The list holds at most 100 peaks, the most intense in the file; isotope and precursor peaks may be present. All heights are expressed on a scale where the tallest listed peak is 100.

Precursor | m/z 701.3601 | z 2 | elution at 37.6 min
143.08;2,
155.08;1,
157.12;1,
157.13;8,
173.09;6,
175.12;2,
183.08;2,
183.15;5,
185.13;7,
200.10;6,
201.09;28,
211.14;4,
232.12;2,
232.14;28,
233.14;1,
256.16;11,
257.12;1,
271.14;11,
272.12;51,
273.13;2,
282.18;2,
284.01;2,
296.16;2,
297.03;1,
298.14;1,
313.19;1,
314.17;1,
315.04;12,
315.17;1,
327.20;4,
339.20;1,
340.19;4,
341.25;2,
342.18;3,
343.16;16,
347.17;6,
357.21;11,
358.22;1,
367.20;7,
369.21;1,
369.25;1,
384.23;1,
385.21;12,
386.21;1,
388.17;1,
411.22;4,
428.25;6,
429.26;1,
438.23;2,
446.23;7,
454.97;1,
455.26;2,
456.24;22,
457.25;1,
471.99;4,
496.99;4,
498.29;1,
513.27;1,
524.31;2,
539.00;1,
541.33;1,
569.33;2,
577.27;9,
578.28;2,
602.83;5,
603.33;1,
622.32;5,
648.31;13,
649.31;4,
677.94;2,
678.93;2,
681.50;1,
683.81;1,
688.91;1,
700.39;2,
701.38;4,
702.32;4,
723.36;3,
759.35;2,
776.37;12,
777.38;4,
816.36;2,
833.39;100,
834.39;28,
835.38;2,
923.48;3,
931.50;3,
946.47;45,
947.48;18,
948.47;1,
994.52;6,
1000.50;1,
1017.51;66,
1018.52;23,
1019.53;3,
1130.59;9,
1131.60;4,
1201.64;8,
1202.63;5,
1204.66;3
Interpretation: AQ[Deamidated]AIAIGQAMVDGR 99%
Modified residues: deamidation on Q2
Formula: C58H100N18O20S
Calculated mass: 1400.7082 Da
Precursor error: -1.8 ppm
Share of listed intensity explained: 80%
Bonds covered: 12 of 13
Fragment assignments:
  175.12 y1 +R
  232.14 y2 +G
  347.17 y3 +D
  446.23 y4 +V
  577.27 y5 +M
  648.31 y6 +A
  776.37 y7 +Q
  833.39 y8 +G
  946.47 y9 +I
  1017.51 y10 +A
  1130.59 y11 +I
  1201.64 y12 +A
  201.09 b2 +AQ[Deamidated]
  272.12 b3 +A
  385.21 b4 +I
  456.24 b5 +A
  569.33 b6 +I
  759.35 y7-NH3
  816.36 y8-NH3
  183.08 b2-H2O
  367.20 b4-H2O
  438.23 b5-H2O
  173.09 a2
  357.21 a4
  428.25 a5
  541.33 a6
  157.13 internal-AI-CO
  185.13 internal-AI
  200.10 internal-QA
  256.16 internal-AIA
  257.12 internal-GQA
  314.17 internal-Q[Deamidated]AI
  388.17 internal-GQAM
  233.14 y2 isotope
  273.13 b3 isotope
  358.22 a4 isotope
  429.26 a5 isotope
  457.25 b5 isotope
  578.28 y5 isotope
  649.31 y6 isotope
  777.38 y7 isotope
  834.39 y8 isotope
  947.48 y9 isotope
  1018.52 y10 isotope
  1019.53 y10 2nd isotope
  1131.60 y11 isotope
  1202.63 y12 isotope

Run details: Sampled organism(s): Homo sapiens. The peptides come from proteins digested with trypsin. Method used for fragmentation: HCD.